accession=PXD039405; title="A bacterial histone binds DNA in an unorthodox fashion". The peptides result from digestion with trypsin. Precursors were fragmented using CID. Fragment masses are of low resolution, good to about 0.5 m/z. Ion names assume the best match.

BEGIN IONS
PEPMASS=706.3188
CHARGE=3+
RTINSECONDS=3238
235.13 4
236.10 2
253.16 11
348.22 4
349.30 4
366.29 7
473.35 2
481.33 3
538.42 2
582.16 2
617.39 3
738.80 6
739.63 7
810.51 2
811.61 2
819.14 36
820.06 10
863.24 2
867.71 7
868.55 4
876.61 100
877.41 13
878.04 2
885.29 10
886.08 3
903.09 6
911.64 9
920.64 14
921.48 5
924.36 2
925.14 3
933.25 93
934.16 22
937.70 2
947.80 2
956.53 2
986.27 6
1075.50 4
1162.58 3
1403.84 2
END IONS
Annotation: 1075.50 y9 | 538.42 y9(2+) | 1162.58 y10 | 617.39 y11(2+) | 738.80 y14(2+) | 819.14 y15(2+) | 876.61 y16(2+) | 933.25 y17(2+) | 253.16 b2 | 366.29 b3 | 481.33 b4 | 885.29 b16(2+) | 920.64 b17(2+) | 986.27 b18(2+) | 235.13 b2-18 | 348.22 b3-18 | 911.64 b17-18(2+)
Candidate: DHLDC(+57.02)GSVASPNRETEAMK
Assignment confidence: 0.99
Modified residues: carbamidomethylation on C5
Chemical formula: C84H137N27O33S2
Monoisotopic mass: 2115.9314 Da
Backbone bonds with an ion: 10 of 18
Residues the ladder does not order: D1-H2, G6-V8, P11-E16